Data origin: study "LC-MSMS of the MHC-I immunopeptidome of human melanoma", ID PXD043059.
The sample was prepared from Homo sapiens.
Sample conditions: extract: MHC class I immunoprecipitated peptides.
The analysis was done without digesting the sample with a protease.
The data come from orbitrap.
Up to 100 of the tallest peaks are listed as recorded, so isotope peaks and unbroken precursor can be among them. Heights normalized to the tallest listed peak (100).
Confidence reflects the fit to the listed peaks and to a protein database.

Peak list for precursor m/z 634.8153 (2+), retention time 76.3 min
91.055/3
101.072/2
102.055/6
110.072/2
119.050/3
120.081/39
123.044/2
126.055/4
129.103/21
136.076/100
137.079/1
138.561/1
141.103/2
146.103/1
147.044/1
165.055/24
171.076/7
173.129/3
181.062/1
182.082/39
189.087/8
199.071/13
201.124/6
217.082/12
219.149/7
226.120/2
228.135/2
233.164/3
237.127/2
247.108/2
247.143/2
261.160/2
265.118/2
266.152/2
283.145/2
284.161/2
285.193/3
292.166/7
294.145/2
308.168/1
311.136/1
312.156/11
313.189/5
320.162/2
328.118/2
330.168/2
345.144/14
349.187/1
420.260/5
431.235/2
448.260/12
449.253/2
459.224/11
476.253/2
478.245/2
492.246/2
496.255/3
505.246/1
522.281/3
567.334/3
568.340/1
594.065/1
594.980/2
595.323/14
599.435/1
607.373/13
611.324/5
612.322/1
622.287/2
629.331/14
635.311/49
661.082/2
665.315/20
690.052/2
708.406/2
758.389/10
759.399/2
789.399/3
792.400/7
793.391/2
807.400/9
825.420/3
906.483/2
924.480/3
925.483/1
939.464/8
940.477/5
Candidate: ESIFYKGVYY
Assignment confidence: 99%
Monoisotopic mass: 1267.6125 Da | Mass error: +2.8 ppm | Matched intensity: 57% | Bond coverage: 7 of 9 | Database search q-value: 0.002 | Protein's organism: Homo sapiens
Peaks accounted for: 102.06 a1, 120.08 F immonium, 136.08 Y immonium, 137.08 Y immonium M+1, 173.13 SI-CO internal, 182.08 y1, 189.09 a2, 199.07 b2-H2O, 201.12 SI internal, 217.08 b2, 233.16 IF-CO internal, 261.16 IF internal, 285.19 KGV internal, 292.17 YK internal, 312.16 b3-H2O, 320.16 GVY internal, 330.17 b3, 345.14 y2, 349.19 YKG internal, 448.26 YKGV internal, 459.22 b4-H2O, 496.26 FYKG internal, 622.29 b5-H2O, 629.33 y5, 792.40 y6, 807.40 b7-H2O, 825.42 b7, 906.48 b8-H2O, 924.48 b8, 925.48 b8 M+1, 939.46 y7